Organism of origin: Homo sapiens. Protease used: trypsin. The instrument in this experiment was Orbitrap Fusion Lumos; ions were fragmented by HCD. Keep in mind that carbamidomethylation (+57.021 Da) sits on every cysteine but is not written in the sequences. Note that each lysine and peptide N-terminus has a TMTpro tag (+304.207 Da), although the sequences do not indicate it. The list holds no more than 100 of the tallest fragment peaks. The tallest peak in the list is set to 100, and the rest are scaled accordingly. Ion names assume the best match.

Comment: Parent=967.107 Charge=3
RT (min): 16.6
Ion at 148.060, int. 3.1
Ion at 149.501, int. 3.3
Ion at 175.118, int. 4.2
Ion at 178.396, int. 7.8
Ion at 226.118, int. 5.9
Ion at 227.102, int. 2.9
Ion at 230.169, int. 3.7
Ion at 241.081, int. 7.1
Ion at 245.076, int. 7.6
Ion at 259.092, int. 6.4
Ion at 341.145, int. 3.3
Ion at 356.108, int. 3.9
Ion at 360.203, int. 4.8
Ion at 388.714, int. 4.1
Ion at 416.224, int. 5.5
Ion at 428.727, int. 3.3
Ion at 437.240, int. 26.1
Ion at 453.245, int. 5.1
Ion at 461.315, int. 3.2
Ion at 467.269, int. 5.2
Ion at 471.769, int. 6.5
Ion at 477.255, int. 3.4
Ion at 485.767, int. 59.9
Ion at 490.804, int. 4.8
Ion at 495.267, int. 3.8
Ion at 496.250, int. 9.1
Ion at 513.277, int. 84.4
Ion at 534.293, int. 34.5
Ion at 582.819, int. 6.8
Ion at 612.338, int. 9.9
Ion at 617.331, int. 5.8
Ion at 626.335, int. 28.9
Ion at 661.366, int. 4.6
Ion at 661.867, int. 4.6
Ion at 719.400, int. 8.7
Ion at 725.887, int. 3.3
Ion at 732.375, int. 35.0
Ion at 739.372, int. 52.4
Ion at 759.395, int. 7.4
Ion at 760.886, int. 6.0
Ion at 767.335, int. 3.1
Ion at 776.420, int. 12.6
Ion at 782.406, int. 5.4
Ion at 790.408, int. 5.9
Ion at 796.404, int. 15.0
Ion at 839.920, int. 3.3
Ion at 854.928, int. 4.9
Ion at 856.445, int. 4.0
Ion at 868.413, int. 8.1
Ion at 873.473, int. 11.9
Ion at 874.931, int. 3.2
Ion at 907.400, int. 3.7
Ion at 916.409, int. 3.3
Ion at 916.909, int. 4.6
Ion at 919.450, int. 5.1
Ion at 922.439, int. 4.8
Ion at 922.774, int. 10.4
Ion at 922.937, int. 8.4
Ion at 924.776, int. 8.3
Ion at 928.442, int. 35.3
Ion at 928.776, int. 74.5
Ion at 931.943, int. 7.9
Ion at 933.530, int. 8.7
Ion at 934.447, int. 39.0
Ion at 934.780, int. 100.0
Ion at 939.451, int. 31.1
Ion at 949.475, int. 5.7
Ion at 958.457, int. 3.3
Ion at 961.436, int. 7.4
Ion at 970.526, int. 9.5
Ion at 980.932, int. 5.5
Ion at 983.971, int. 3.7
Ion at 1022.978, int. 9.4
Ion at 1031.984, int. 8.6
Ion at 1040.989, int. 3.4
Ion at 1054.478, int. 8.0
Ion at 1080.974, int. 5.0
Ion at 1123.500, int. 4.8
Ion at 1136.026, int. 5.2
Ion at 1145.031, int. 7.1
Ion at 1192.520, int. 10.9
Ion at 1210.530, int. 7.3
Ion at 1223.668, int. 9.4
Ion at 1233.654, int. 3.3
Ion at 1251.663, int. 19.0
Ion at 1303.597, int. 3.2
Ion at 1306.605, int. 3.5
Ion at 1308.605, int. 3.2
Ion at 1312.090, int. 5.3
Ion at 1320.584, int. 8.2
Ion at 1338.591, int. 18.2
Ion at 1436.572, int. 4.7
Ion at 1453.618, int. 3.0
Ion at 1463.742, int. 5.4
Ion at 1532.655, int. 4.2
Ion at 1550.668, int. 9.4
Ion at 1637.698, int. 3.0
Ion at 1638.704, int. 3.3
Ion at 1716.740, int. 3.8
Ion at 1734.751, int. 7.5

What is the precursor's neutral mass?
The calculation (m/z − 1.00728) × 3 returns 2898.299 Da.

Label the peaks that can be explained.
175.118 (y_1 +R); 416.224 (y_4 +PSG); 513.277 (y_5 +P); 739.372 (y_7 +PE); 868.413 (y_8 +E); 939.451 (y_9 +A); 1054.478 (y_10 +D); 1436.572 (y_14); 461.315 (b_1 +R); 719.400 (b_3 +EE); 360.203 (b_3++); 776.420 (b_4 +G); 388.714 (b_4++); 873.473 (b_5 +P); 437.240 (b_5++); 970.526 (b_6 +P); 485.767 (b_6++); 534.293 (b_7++ +P); 582.819 (b_8++ +P); 1251.663 (b_9 +S); 626.335 (b_9++); 1463.742 (b_11 +PD); 732.375 (b_11++); 760.886 (b_12++ +G); 796.404 (b_13++ +A); 839.920 (b_14++ +S); 980.932 (b_16++ +S[+79.9663]D); 1080.974 (b_18++ +AE); 495.267 (y_5-H2O); 496.250 (y_5-NH3); 1123.500 (y_11-H3PO4); 1210.530 (y_12-H3PO4); 1338.591 (y_14-H3PO4); 1453.618 (y_15-H3PO4); 1550.668 (y_16-H3PO4); 1637.698 (y_17-H3PO4); 1734.751 (y_18-H3PO4); 916.409 (y_19-H3PO4++); 759.395 (b_4-NH3); 856.445 (b_5-NH3); 428.727 (b_5-NH3++); 477.255 (b_6-NH3++); 1233.654 (b_9-H2O); 617.331 (b_9-H2O++); 931.943 (b_16-H3PO4++); 1031.984 (b_18-H3PO4++); 1145.031 (b_20-H3PO4++); 1223.668 (a_9); 934.447 (precursor-H3PO4+++); 961.436 (precursor-NH3+++); 227.102 (EP internal); 241.081 (EE-H2O internal); 259.092 (EE internal); 341.145 (PDGA internal); 916.909 (y_19-H3PO4++ iso1); 934.780 (precursor-H3PO4+++ iso1); 1638.704 (y_17-H3PO4 iso1)

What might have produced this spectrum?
{"REEGPPPPSPDGASS[+79.9663]DAEPEPPSGR": "good"}

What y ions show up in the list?
y1, y4, y5, y7, y8, y9, y10 and y14.

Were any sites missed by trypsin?
1 in total, after R1.